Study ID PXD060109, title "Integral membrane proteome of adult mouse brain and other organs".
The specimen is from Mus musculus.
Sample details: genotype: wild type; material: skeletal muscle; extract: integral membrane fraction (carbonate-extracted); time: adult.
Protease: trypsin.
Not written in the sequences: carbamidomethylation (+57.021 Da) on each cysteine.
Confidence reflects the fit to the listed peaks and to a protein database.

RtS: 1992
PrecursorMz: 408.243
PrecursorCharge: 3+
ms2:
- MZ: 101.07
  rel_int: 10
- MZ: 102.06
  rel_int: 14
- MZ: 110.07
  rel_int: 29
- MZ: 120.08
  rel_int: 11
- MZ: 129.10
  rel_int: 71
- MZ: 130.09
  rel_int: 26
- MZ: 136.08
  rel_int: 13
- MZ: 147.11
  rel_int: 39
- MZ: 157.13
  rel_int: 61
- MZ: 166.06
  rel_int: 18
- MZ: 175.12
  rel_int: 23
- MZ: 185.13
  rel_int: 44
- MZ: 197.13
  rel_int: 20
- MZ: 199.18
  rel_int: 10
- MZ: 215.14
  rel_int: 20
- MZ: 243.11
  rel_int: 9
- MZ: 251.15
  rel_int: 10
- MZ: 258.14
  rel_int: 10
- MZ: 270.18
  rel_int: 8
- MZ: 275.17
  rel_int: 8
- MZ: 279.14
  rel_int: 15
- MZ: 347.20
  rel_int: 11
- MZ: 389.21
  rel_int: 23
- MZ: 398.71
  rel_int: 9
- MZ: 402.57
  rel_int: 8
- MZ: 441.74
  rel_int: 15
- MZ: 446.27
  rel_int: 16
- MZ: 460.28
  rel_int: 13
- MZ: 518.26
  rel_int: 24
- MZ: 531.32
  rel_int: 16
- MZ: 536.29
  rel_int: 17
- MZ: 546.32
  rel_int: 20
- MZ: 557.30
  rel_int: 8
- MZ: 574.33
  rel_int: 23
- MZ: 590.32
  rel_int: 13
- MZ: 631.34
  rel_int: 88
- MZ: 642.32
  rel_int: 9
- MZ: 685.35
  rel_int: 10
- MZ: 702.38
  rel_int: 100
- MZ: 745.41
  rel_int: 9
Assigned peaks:
ion	m/z
immonium E	102.06
immonium H	110.07
y1-H2O	129.10
y1-NH3	130.09
y1	147.11
y2-H2O	258.14
y3	347.20
precursor-NH3+++	402.57
y8++	441.74
y4	460.28
y7	745.41
Top hit: KVLHGEVIAEK [firm]
Mods: none
Theoretical neutral mass: 1221.7081 Da
Share of listed intensity explained: 27%
Cleavages seen: 5 of 10
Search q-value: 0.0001
Neutral mass: 1221.707 Da